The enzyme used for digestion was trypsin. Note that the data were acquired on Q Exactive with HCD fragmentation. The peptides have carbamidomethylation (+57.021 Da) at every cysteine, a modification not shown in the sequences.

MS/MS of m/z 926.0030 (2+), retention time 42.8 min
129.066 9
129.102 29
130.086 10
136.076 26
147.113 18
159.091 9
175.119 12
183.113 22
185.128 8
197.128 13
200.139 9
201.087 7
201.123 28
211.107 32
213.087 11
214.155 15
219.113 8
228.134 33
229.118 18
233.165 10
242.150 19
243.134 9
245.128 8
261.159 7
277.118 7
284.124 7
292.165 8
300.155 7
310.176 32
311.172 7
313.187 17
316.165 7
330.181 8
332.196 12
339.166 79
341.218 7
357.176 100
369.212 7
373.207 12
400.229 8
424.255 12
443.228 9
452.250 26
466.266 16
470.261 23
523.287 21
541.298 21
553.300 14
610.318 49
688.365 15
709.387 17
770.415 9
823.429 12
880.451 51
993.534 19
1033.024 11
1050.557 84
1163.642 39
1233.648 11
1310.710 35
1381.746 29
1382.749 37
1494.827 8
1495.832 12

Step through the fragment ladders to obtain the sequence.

Neutral precursor mass: 1849.991 Da, from m/z 926.0030 at charge 2+.

y ladder from the C-terminus, baseline water + proton = 19.018:
y1 147.113: +128.095 = K
y2 310.176: +163.063 = Y
y ion 466.266: +156.090 = a gap (could be R, or G + V, in either order)
y ion 553.300: +87.034 = S
y ion 610.318: +57.018 = G
y ion 709.387: +99.069 = V
y ion 823.429: +114.042 = N
y ion 880.451: +57.022 = G
y ion 993.534: +113.083 = L/I
y ion 1050.557: +57.023 = G
y ion 1163.642: +113.085 = L/I
y ion 1310.710: +147.068 = F
y ion 1381.746: +71.036 = A
y ion 1494.827: +113.081 = L/I
MH+ exceeds the last y ion by 356.17, corresponding to a stretch that the mass alone does not identify

b fragments, read from the N-terminus, starting with one proton (1.007):
b2 229.118: +228.111 = a gap (could be D + L/I, or E + V, or M + P, in either order)
b3 357.176: +128.058 = Q
b4 470.261: +113.085 = L/I
b5 541.298: +71.037 = A
b6 688.365: +147.067 = F

Result: (228.111 Da)QLAFLGLGNVGS(156.090 Da)YK, incomplete where a mass is shown. Mass does not tell L from I, so L stands for either.

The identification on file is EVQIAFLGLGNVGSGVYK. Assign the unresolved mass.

Gap 228.111 -> EV (228.111)
Gap 156.090 -> GV (156.090)
Peptide mass: 1849.994 Da (calculated).

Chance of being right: 99%
Fragment matches: 129.102: y1-H2O, 130.086: y1-NH3, 136.076: Y immonium, 147.113: y1, 185.128: int(IA), 200.139: int(VQ-CO), 201.123: a2, 211.107: b2-H2O, 214.155: int(QI-CO), 219.113: int(AF), 228.134: int(VQ), 229.118: b2, 233.165: int(FL-CO), 242.150: int(QI), 261.159: int(FL), 292.165: y2-H2O, 310.176: y2, 313.187: int(QIA), 332.196: int(IAF), 339.166: b3-H2O, 341.218: int(VQI), 357.176: b3, 452.250: b4-H2O, 466.266: y4, 470.261: b4, 523.287: b5-H2O, 541.298: b5, 553.300: y5, 610.318: y6, 688.365: b6, 709.387: y7, 823.429: y8, 880.451: y9, 993.534: y10, 1050.557: y11, 1163.642: y12, 1310.710: y13, 1381.746: y14, 1382.749: y14 iso1, 1494.827: y15, 1495.832: y15 iso1